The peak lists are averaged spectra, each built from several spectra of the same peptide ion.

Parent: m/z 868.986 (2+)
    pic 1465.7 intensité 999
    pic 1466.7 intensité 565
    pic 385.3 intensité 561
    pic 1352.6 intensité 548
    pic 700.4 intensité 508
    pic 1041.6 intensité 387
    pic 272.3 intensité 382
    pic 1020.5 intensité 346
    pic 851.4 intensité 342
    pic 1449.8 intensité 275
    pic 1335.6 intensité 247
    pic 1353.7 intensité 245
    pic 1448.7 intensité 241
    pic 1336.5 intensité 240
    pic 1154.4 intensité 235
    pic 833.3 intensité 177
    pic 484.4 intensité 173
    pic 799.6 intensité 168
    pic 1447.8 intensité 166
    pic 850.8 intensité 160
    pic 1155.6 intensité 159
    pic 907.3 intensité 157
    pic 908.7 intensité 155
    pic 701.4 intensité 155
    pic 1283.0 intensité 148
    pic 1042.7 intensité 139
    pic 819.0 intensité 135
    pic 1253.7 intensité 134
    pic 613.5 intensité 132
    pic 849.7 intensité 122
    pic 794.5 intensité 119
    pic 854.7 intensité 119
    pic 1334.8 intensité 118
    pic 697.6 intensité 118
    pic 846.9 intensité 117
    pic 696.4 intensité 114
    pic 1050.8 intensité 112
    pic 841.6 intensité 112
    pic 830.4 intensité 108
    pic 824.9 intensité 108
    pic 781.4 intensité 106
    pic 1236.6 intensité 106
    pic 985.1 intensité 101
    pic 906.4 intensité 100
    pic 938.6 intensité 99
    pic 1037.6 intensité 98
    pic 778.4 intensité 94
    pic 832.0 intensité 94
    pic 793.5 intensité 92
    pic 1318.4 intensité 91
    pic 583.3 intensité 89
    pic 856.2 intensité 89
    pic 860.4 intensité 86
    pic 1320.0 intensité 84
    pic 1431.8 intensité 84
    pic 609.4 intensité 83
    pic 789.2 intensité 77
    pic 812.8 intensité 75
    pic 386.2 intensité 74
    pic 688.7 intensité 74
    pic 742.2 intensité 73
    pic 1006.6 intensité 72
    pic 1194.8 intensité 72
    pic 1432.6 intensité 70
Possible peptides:
1. VLNQQINQVSEVLPR | 99%
Modified residues: none
Monoisotopic mass: 1735.9581 Da
Bond coverage: 8 of 14
Order not fixed by the main ion series: V1-Q5, N7-Q8, P14-R15
Fragment assignments: 272.3 y2 | 385.3 y3 | 386.2 y3 isotope | 484.4 y4 | 583.3 b5 | 613.5 y5 | 696.4 b6 | 700.4 y6 | 701.4 y6 isotope | 781.4 y7-H2O | 793.5 b7-NH3 | 799.6 y7 | 938.6 b8 | 1020.5 b9-NH3 | 1037.6 b9 | 1041.6 y9 | 1042.7 y9 isotope | 1236.6 b11-NH3 | 1253.7 b11 | 1334.8 b12-H2O | 1335.6 b12-NH3 | 1336.5 b12-NH3 isotope | 1352.6 b12 | 1353.7 b12 isotope | 1447.8 b13-H2O | 1448.7 b13-NH3 | 1465.7 b13 | 1466.7 b13 isotope

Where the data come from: Derived from Schizosaccharomyces pombe. Dissociation method: CID. Fragment tolerance: 0.5 m/z.